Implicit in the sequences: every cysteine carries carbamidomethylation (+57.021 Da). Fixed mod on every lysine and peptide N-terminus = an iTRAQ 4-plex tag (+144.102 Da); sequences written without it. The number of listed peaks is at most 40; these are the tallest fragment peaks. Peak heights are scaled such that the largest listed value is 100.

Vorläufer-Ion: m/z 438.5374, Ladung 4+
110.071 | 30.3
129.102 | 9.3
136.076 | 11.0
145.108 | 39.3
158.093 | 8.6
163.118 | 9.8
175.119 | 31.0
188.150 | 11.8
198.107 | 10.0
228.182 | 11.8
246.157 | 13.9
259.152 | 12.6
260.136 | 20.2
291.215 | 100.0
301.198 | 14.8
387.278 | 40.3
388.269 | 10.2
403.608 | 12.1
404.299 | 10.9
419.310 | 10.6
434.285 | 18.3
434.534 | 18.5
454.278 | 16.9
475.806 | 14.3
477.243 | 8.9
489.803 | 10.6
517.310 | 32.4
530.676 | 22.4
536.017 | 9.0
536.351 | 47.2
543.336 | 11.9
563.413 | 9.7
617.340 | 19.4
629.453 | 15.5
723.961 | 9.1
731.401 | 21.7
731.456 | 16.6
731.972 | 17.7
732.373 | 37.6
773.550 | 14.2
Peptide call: RLEYKPIKK [very likely]
Mods: only the fixed ones
Formula: C71[13C]12H143N19[15N]4O17
Precursor error: -6.3 ppm
Intensity explained: 36%
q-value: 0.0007
Neutral mass: 1750.120 Da
Peak identities: 136.076 = immonium Y | 145.108 = cleaved tag | 291.215 = y1 | 387.278 = y4 2+ | 403.608 = y6 3+ | 434.285 = prec-NH3 4+ | 434.534 = prec-NH3 4+ isotope | 489.803 = b5 2+ | 543.336 = b3 | 563.413 = y2 | 773.550 = y4

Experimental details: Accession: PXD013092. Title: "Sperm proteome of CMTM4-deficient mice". Organism(s): Mus musculus. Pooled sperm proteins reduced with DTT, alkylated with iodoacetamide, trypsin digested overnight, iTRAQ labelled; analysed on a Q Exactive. Proteins were digested with trypsin. Source instrument: Q Exactive.